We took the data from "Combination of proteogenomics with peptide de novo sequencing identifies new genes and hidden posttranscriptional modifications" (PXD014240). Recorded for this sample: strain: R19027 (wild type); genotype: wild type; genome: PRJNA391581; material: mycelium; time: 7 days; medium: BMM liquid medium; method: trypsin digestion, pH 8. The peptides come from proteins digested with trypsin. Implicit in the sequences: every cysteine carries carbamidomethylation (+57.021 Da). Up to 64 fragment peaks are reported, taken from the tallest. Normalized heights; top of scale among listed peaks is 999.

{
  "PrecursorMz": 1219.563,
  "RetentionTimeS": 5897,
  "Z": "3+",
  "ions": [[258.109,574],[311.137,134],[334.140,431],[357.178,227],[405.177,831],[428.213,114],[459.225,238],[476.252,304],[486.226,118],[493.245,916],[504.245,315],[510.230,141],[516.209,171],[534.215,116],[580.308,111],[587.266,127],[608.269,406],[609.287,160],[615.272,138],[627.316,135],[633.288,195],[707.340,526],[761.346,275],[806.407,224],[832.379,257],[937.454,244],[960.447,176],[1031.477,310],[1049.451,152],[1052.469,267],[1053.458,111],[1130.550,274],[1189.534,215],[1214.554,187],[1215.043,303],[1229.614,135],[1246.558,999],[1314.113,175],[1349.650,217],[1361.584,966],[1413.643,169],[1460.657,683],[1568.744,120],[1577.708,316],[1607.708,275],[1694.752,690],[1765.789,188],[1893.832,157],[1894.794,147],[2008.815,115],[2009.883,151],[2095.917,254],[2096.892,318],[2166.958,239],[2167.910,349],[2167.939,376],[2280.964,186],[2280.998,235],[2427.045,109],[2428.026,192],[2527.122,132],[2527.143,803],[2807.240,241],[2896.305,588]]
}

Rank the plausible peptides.
FGEAVEQAQAVVFLASDEASFVN[+0.9840]GHDMVVDGGMTK (0.99)

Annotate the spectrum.
| m/z | ion |
|---|---|
| 258.109 | EQ internal |
| 334.140 | b3 |
| 357.178 | VEQ internal |
| 405.177 | b4 |
| 428.213 | AVEQ internal |
| 476.252 | a5 |
| 486.226 | b5-H2O |
| 493.245 | y5 |
| 504.245 | b5 |
| 608.269 | y6 |
| 615.272 | b6-H2O |
| 633.288 | b6 |
| 707.340 | y7 |
| 761.346 | b7 |
| 806.407 | y8 |
| 832.379 | b8 |
| 937.454 | y9 |
| 960.447 | b9 |
| 1031.477 | b10 |
| 1052.469 | y10 |
| 1130.550 | b11 |
| 1189.534 | y11 |
| 1214.554 | y23++ |
| 1229.614 | b12 |
| 1246.558 | y12 |
| 1361.584 | y13 |
| 1460.657 | y14 |
| 1607.708 | y15 |
| 1694.752 | y16 |
| 1765.789 | y17 |
| 2009.883 | y19 |
| 2096.892 | y20 |
| 2167.939 | y21 |
| 2280.998 | y22 |
| 2527.143 | y24 |